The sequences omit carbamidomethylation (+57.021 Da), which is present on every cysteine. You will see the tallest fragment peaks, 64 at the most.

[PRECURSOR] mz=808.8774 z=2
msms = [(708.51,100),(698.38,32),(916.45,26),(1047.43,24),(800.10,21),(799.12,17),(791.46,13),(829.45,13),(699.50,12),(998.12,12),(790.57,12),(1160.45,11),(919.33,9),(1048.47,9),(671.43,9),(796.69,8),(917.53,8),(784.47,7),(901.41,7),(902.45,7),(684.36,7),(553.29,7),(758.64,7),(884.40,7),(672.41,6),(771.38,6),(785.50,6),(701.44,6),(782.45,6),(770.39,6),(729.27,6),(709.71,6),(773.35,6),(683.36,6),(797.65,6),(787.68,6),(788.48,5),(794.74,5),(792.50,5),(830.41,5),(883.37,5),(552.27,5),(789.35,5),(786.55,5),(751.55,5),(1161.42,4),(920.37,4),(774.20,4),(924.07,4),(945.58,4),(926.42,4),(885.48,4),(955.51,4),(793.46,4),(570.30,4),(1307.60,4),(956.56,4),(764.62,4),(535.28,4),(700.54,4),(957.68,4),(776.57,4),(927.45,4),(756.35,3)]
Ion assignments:
708.51: y12 2+
698.38: y5
916.45: y7
1047.43: y8
800.10: p-H2O 2+
829.45: y6
699.50: y5 iso1
1160.45: y9
919.33: b9
1048.47: y8 iso1
917.53: y7 iso1
901.41: b9-H2O
684.36: b7-NH3
553.29: b6-NH3
771.38: b8-NH3
701.44: b7
770.39: b8-H2O
683.36: b7-H2O
830.41: y6 iso1
552.27: b6-H2O
1161.42: y9 iso1
920.37: b9 iso1
570.30: b6
1307.60: b12
Top hit: NSPSALMSMPQYYK, 0.99
PTMs: none
Calculated mass: 1615.7375 Da
Precursor error: +1.7 ppm
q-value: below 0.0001
Observed mass: 1615.740 Da

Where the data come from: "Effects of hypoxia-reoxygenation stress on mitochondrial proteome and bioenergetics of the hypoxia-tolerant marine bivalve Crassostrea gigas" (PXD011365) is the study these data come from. The sample material stems from Magallana gigas. Conditions of this sample: material: gill mitochondria; extract: phosphoprotein-enriched mitochondrial proteins. The proteins underwent trypsin digestion. Fragments were measured at unit resolution, so match them within 0.5 m/z.